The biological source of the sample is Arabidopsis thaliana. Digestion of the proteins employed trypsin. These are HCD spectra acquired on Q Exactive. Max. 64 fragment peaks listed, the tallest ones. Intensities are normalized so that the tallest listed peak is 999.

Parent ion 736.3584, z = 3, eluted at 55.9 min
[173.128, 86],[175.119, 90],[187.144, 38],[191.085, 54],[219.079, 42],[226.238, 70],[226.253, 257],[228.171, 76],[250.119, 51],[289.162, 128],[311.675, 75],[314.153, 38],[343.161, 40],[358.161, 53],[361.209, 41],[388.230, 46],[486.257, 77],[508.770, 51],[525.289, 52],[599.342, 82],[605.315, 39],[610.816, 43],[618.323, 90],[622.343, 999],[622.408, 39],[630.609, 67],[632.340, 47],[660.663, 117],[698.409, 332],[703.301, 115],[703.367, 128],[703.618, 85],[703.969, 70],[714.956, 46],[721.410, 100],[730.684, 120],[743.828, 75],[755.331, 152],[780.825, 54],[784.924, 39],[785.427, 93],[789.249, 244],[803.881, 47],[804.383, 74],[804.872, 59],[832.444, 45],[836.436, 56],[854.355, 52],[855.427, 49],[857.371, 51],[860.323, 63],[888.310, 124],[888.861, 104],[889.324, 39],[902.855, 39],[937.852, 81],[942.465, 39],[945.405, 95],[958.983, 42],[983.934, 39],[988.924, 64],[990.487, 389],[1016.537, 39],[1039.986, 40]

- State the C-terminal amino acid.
  R (arginine).

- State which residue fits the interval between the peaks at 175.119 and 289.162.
  Gap: 114.043 | Match: asparagine (N) | Residue mass: 114.043

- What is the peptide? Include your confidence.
  KLEDIVPSSHNC[+47.9847]DVPHVNR
Est. probability: 0.90
Could also be: -

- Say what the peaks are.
  175.119: y1
289.162: y2
311.675: y5^2
358.161: int. LED
361.209: y6^2
388.230: y3
486.257: b4
525.289: y4
599.342: b5
605.315: y5-NH3
610.816: b11^2
622.343: y5
698.409: b6
721.410: y6
730.684: precursor-NH3^3
743.828: b13^2
755.331: y13^2
836.436: y7
1039.986: y18^2